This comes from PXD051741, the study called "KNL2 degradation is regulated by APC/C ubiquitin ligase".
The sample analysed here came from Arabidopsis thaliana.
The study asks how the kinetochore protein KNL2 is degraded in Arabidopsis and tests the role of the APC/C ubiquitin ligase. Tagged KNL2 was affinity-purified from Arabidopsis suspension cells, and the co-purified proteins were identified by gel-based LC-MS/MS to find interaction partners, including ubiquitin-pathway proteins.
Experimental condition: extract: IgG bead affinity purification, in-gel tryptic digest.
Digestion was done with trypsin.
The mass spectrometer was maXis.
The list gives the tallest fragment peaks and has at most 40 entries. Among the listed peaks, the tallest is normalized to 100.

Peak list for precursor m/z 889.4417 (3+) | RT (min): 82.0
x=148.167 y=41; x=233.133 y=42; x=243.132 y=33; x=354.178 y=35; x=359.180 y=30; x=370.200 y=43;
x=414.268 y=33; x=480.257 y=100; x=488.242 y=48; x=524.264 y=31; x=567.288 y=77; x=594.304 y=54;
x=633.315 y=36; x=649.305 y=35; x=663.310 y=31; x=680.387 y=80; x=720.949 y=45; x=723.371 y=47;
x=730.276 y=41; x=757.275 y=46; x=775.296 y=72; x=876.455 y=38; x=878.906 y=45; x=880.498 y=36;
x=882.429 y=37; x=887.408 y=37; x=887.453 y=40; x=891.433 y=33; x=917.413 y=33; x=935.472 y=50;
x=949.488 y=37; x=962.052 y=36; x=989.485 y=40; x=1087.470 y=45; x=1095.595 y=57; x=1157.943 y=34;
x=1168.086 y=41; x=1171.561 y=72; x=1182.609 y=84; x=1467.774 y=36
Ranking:
- [Gln->pyro-Glu]-QAFEDNSLAGAIGLGGSGGTSLISSAFR [good]
Modifications: cyclisation to pyroglutamate on the N-terminus
Theoretical neutral mass: 2665.2984 Da
Share of listed intensity explained: 28%
Order not shown by the fragments: Q1-S7, L8-A11, I12-G16, G18-T20, S21-I23, S25-R28
Identified fragments:
y4	480.257
y5	567.288
y8	880.498
y11	1095.595
y12	1182.609
b7	775.296
b11	1087.470
b7-H2O	757.275